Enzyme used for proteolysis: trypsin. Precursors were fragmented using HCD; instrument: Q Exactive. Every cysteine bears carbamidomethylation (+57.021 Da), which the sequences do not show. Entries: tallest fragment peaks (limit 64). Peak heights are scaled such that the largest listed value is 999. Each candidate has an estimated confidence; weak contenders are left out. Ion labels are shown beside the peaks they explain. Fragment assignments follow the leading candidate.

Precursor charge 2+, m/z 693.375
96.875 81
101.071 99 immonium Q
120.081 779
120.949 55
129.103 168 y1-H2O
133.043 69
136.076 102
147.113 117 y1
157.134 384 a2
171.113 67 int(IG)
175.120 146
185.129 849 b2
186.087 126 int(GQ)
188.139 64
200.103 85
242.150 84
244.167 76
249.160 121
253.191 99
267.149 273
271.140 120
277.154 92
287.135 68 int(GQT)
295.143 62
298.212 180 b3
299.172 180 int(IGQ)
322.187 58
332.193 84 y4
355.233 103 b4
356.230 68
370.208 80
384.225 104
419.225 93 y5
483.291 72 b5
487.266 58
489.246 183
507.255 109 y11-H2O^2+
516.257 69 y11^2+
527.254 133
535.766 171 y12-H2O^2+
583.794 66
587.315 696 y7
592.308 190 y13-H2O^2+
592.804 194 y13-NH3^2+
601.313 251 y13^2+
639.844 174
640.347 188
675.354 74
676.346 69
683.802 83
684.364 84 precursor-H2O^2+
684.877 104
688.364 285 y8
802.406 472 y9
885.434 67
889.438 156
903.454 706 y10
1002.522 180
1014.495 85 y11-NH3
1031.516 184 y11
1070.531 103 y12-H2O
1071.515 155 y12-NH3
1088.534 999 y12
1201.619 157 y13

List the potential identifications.
ALIGQTNTPASGGAK
Match confidence: 99%

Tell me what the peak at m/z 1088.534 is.
The peak at m/z 1088.534 is assigned to y12, which represents the last 12 residues (GQTNTPASGGAK), charge 1+.

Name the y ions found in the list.
y1, y4, y5, y7, y8, y9, y10, y11, y12 and y13.